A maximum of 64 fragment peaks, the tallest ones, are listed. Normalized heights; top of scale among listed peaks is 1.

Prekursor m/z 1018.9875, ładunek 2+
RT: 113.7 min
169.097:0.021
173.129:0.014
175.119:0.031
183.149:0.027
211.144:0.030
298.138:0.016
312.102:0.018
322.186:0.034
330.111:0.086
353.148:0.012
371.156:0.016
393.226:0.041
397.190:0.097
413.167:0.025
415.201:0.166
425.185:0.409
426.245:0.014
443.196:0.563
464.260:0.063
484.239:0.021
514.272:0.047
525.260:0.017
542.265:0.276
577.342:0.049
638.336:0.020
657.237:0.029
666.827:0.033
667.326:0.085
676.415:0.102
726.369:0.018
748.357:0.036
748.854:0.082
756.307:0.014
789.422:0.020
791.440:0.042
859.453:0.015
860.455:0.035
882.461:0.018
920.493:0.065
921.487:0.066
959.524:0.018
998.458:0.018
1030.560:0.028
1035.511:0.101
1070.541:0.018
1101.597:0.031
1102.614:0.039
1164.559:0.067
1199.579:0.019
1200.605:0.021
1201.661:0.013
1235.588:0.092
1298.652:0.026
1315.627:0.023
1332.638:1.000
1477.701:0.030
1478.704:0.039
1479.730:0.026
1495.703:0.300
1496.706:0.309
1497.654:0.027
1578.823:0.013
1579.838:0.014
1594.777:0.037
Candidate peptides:
* C[Pyro-carbamidomethyl]VSLVYPAEDEDVIAAFR - 0.70
* anything else - 0.30
Measured neutral mass: 2035.960 Da
Peak assignments: 1332.638 [y12], 443.196 [b4], 425.185 [b4-18], 1496.706 [y13 iso1], 1495.703 [y13], 542.265 [b5], 415.201 [a4], 676.415 [y6], 1035.511 [y9], 1235.588 [y11], 330.111 [b3], 1164.559 [y10], 920.493 [y8], 464.260 [y4], 577.342 [y5], 514.272 [a5], 791.440 [y7], 393.226 [y3], 1478.704 [y13-18 iso1], 1594.777 [y14], 748.357 [y13^2], 322.186 [y2], 666.827 [y12^2], 175.119 [y1], 1477.701 [y13-18], 657.237 [internal PAEDED], 413.167 [internal PAED], 1315.627 [y12-17], 169.097 [internal PA], 312.102 [b3-18], 298.138 [internal PAE]

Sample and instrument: Organism: Sordaria macrospora. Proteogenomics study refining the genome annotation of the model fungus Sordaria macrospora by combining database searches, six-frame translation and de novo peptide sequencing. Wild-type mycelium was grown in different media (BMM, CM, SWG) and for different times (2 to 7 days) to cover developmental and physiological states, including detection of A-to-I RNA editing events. Experimental condition: strain: R19027 (wild type); genotype: wild type; genome: PRJNA391581; material: mycelium; time: 7 days; medium: BMM liquid medium; method: trypsin digestion, pH 8. Protease: trypsin.